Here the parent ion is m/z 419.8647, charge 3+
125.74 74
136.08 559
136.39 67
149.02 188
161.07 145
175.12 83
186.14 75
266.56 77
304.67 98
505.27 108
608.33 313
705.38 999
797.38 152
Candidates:
1. GMYSNPPAHGAR (confidence 0.90)
Mods: none | Elemental formula: C53H80N18O16S | Bonds covered: 3 of 11
Matched peaks: {"imm Y": 136.08, "a(2)": 161.07, "y(1)": 175.12, "y(6)^2": 304.67, "y(6)": 608.33, "y(7)": 705.38}

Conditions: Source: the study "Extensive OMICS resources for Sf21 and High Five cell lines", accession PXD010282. Species listed for the study: Spodoptera frugiperda and Trichoplusia ni. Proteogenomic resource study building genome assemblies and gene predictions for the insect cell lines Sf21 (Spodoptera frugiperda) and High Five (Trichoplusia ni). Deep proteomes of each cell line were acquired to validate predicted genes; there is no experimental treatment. Sample conditions: strain: High Five; material: cells; extract: tryptic peptides, high pH reversed-phase prefractionated; method: MaxQuant Andromeda peak list, HCD FTMS. The sample was digested using trypsin. Fragment m/z values are singly charged equivalents where a charge could be assigned, and as recorded otherwise.